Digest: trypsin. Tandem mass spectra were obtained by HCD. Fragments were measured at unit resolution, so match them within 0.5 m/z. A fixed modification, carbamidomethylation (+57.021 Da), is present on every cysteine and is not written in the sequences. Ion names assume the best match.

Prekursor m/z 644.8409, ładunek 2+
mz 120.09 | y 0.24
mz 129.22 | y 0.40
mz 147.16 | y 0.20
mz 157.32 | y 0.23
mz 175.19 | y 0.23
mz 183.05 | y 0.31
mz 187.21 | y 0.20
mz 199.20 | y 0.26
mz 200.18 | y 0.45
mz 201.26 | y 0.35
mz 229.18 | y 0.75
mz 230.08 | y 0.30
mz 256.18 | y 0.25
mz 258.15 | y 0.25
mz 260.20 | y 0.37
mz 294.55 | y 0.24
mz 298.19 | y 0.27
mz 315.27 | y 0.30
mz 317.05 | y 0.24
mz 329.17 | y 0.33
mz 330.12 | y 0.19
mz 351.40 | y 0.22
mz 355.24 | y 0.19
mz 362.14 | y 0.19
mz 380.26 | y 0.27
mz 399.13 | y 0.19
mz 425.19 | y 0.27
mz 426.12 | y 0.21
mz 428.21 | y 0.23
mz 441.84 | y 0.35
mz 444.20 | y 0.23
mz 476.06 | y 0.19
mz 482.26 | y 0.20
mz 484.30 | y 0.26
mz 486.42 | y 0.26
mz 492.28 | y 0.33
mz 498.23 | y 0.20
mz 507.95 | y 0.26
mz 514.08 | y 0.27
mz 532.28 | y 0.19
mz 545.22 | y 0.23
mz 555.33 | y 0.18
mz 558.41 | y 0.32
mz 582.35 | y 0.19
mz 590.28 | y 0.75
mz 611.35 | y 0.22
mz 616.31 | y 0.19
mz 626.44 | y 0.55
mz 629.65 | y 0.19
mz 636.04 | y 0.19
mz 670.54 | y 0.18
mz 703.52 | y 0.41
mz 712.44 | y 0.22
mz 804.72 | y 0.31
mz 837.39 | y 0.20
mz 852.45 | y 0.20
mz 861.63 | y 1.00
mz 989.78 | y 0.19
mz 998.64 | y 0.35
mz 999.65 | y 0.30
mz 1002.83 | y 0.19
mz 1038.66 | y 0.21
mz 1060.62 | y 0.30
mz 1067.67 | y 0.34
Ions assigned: 147.16 y1 +K; 260.20 y2 +I; 590.28 y6; 703.52 y7 +I; 804.72 y8 +T; 861.63 y9 +G; 989.78 y10 +Q; 1060.62 y11 +A; 229.18 b2 +LD; 428.21 b4 +AQ; 129.22 y1-H2O; 636.04 parent-H2O 2+
Interpretation: LDAQGTIGGTDIK, 99%
Modified residues: none | Calculated monoisotopic mass: 1287.6670 Da | Error: +0.2 ppm | Intensity explained: 28% | Protein's organism: Deinococcus radiodurans | Observed mass: 1287.667 Da